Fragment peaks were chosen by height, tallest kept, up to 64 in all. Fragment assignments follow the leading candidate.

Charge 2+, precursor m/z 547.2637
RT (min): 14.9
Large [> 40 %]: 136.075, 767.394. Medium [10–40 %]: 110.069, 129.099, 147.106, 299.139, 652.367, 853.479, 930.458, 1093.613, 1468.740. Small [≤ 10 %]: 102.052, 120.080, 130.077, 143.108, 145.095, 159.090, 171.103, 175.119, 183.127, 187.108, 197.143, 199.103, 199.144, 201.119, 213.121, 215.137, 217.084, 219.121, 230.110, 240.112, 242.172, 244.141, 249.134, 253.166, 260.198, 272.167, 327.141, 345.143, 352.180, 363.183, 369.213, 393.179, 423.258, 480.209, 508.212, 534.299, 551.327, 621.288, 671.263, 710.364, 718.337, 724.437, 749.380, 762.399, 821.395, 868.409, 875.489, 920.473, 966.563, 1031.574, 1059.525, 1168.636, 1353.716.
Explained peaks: y2 +LK 260.198, y3 +Y 423.258, y4 +Q 551.327, y5 +T 652.367, y6 +D 767.394, y7 +Y 930.458, b5 671.263, y4-NH3 534.299, y6-H2O 749.380, a2 299.139, internal DT 217.084, internal DTQ 345.143, internal TQY 393.179, immonium Y 136.075
Peptide call: YYDTQYLK 99%
PTMs: none
Elemental formula: C52H72N10O16
Theoretical neutral mass: 1092.5128 Da
Share of listed intensity explained: 47%
Order taken from the database: L7-K8

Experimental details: Proteolytic enzyme: trypsin.